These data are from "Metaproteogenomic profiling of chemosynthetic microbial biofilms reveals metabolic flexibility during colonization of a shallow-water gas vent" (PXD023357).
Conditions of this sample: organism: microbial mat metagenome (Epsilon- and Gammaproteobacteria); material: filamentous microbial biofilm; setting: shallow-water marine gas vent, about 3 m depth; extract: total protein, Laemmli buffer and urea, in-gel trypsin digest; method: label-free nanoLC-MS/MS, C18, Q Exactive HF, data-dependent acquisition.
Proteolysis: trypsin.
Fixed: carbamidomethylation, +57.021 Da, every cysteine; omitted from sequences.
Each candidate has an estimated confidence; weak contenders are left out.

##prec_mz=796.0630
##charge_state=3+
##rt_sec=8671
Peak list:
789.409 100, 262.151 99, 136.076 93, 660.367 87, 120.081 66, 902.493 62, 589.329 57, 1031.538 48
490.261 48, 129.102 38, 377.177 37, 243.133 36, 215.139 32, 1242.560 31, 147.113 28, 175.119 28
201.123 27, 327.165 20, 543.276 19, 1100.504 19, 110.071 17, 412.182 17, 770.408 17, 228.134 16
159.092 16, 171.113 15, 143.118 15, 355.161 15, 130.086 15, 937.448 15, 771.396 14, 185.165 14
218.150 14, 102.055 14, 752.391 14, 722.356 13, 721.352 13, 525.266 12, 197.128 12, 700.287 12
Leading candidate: ESGVGLNINENDLEVEAILDSR
Chance of being right: 0.90
Modified residues: none; Chemical formula: C99H164N28O40; Precursor error: +0.5 ppm; Cleavages seen: 9 of 21; Measured neutral mass: 2385.167 Da; Peptide ends: one end was not made by the enzyme
Peak labels: 102.055: a1 | 175.119: y1 | 262.151: y2 | 355.161: b4-H2O | 377.177: y3 | 412.182: b5-H2O | 490.261: y4 | 525.266: b6-H2O | 543.276: b6 | 752.391: b8-H2O | 770.408: b8 | 902.493: y8 | 1031.538: y9 | 1242.560: b12